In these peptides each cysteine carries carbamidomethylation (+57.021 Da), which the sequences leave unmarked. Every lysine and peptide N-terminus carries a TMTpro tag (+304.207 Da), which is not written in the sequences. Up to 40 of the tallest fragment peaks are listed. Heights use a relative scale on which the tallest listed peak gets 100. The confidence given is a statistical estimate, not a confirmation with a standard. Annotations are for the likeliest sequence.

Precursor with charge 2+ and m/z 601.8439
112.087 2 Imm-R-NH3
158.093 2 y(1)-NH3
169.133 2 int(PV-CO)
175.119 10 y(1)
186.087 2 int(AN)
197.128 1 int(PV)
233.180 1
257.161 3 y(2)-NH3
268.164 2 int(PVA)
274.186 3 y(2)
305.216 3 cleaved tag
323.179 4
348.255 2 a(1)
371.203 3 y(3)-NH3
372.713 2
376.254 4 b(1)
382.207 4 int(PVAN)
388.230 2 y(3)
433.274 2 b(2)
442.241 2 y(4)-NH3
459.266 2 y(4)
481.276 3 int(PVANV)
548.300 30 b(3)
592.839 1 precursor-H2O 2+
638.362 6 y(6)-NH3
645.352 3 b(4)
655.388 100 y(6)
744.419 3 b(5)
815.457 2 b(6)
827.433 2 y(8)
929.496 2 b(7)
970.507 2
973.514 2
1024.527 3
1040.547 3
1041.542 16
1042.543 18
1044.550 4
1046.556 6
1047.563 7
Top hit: AGDPVANVR
Match confidence: 99%
Chemical formula: C45[13C]7H88N14[15N]2O16
Share of listed intensity explained: 75%
Bonds covered: 8 of 8
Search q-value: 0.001
Organism: Homo sapiens
Precursor neutral mass: 1201.673 Da
Specificity: one end was not made by the enzyme
Order not shown by the fragments: none

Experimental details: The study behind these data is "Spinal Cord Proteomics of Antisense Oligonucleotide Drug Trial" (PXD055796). Material from Homo sapiens was analysed. Recorded for this sample: run type: fraction series; material: spinal cord tissue; extract: high-pH reversed-phase peptide fraction; fraction: 54. The digest was prepared with trypsin. Data were collected with HCD fragmentation on Orbitrap Astral.